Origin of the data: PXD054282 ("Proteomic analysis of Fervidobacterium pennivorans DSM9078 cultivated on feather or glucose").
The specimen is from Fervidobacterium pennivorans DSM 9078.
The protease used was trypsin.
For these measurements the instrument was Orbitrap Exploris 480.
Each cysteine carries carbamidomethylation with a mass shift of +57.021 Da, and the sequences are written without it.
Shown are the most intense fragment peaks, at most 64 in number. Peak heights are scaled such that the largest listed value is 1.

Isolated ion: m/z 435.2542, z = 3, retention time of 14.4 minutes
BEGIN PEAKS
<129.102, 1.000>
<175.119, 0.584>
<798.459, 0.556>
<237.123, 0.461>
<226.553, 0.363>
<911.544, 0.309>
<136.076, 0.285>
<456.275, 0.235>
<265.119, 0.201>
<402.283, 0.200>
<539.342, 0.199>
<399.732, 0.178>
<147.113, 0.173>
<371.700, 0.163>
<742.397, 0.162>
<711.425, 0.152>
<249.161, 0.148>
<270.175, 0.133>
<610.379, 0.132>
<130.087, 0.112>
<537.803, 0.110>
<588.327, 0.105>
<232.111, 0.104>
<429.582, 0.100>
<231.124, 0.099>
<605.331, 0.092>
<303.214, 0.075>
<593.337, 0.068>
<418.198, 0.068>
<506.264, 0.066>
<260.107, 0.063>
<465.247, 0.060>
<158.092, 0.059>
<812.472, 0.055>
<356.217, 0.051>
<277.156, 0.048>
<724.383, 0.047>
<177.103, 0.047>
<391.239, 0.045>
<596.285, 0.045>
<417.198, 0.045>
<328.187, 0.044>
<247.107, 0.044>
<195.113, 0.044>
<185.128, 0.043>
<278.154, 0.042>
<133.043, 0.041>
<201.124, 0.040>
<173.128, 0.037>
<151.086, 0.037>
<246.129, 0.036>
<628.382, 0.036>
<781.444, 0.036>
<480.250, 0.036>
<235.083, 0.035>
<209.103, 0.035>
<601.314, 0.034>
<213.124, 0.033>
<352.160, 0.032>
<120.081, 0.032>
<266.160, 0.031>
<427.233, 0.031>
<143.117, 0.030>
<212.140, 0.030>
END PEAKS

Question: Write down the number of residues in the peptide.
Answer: 11 residues long.

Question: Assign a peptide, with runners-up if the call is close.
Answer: KTYLSTAHVKR (high)

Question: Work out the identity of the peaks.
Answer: 175.119 [y1]; 303.214 [y2]; 402.283 [y3]; 539.342 [y4]; 270.175 [y4^2]; 610.379 [y5]; 711.425 [y6]; 356.217 [y6^2]; 798.459 [y7]; 399.732 [y7^2]; 911.544 [y8]; 456.275 [y8^2]; 537.803 [y9^2]; 588.327 [y10^2]; 158.092 [y1-NH3]; 212.140 [b2-H2O]; 213.124 [b2-NH3]; 429.582 [prec-NH3^3]; 173.128 [int LS-CO]; 201.124 [int LS]; 209.103 [int AH]; 237.123 [int TY-CO]; 247.107 [int TY-H2O]; 249.161 [int YL-CO]; 265.119 [int TY]; 277.156 [int YL]; 136.076 [immonium Y]

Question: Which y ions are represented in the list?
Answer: y1, y2, y3, y4, y5, y6, y7, y8, y9 and y10.

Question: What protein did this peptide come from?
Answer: Glycosyltransferase (Ferpe_0502, H9UAU7), residues 386 to 396.

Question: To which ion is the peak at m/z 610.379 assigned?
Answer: That peak, m/z 610.379, is y5: the last 5 residues (AHVKR), charge 1+.

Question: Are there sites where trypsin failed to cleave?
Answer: Missed sites: 2, after K1 and K10.